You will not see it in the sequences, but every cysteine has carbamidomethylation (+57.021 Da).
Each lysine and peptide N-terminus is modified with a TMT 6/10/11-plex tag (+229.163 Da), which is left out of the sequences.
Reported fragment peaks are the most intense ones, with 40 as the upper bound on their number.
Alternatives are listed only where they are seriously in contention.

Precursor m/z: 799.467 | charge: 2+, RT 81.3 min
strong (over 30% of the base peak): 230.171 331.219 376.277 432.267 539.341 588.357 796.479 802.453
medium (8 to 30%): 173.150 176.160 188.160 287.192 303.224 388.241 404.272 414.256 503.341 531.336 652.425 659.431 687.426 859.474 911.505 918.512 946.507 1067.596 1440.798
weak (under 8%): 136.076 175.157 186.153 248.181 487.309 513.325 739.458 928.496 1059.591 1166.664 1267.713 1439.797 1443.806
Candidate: TTVGVDGSLYK
Assignment confidence: 0.99
Calculated monoisotopic mass: 1596.9129 Da
Intensity explained: 86%
Bond coverage: 10 of 10
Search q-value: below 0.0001
Species: Mus musculus
Observed mass: 1596.919 Da
Order taken from the database: none
Matched peaks: cleaved tag 230.171, y5 796.479, b2 432.267, y1 376.277, b6 802.453, b4 588.357, b1 331.219, y2 539.341, b3 531.336, a1 303.224, y8 1067.596, b8 946.507, y6 911.505, a3 503.341, a2 404.272, b5 687.426, y3 652.425, a5 659.431, b2-H2O 414.256, a8 918.512, b7 859.474, b9 1059.591, y4 739.458, y10 1267.713, b3-H2O 513.325, Imm-Y 136.076, b8-H2O 928.496, y9 1166.664

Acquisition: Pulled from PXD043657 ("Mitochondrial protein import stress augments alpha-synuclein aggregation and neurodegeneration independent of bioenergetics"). The sample was taken from Mus musculus. Experimental condition: material: spinal cord, Triton X-100 insoluble fraction; extract: 0.5% Triton X-100 insoluble fraction. The protease used was trypsin. Instrument: Orbitrap Fusion Lumos.